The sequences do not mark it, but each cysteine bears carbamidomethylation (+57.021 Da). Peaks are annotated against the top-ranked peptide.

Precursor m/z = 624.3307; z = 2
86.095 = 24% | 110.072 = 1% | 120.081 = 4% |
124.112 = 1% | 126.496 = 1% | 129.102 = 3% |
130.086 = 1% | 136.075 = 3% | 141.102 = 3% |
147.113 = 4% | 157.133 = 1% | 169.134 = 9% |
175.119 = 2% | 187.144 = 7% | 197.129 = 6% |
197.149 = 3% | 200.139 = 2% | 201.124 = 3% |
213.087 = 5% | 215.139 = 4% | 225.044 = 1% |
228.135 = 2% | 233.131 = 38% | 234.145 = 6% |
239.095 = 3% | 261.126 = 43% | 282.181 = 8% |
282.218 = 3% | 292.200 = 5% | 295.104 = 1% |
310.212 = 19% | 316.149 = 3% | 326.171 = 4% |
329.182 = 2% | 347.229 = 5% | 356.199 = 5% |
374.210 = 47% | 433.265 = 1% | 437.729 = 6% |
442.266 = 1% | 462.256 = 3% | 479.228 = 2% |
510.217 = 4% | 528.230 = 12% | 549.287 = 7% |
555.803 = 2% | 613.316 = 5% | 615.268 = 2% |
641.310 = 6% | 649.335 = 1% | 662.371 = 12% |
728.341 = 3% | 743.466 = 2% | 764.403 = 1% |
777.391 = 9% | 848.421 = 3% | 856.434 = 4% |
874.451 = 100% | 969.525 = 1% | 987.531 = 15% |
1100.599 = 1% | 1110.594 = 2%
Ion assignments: 147.113 -> y1 +K, 234.145 -> y2 +S, 347.229 -> y3 +L, 462.256 -> y4 +D, 549.287 -> y5 +S, 662.371 -> y6 +I, 777.391 -> y7 +D, 874.451 -> y8 +P, 437.729 -> y8++, 987.531 -> y9 +L, 261.126 -> b2 +M[Oxidation]L, 374.210 -> b3 +L, 129.102 -> y1-H2O, 130.086 -> y1-NH3, 856.434 -> y8-H2O, 969.525 -> y9-H2O, 197.129 -> b2-CH4SO, 310.212 -> b3-CH4SO, 356.199 -> b3-H2O, 233.131 -> a2, 201.124 -> int IS, 213.087 -> int PD, 316.149 -> int DIS, 326.171 -> int LPD, 528.230 -> int PDISD, 641.310 -> int PDISDL, 86.095 -> imm L/I
Proposed sequence: M[Oxidation]LLPDISDLSK
Assignment confidence: 99%
Other possibilities: none close
Formula: C54H94N12O19S | Calculated mass: 1246.6479 Da | Precursor error: -0.8 ppm | Cleavages seen: 9 of 10 | Peptide ends: one end was not made by the enzyme | Residues whose order the peaks leave open: M1-L2

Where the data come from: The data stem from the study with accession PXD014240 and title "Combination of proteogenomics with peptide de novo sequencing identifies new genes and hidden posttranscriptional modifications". Derived from Sordaria macrospora. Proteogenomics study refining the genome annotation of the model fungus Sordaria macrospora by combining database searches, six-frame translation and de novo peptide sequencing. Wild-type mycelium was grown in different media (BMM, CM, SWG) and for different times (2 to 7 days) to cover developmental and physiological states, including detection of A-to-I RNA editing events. Sample conditions: strain: R19027 (wild type); genotype: wild type; genome: PRJNA391581; material: mycelium; time: 7 days; medium: BMM liquid medium; method: trypsin digestion, pH 8. Cleavage enzyme: trypsin.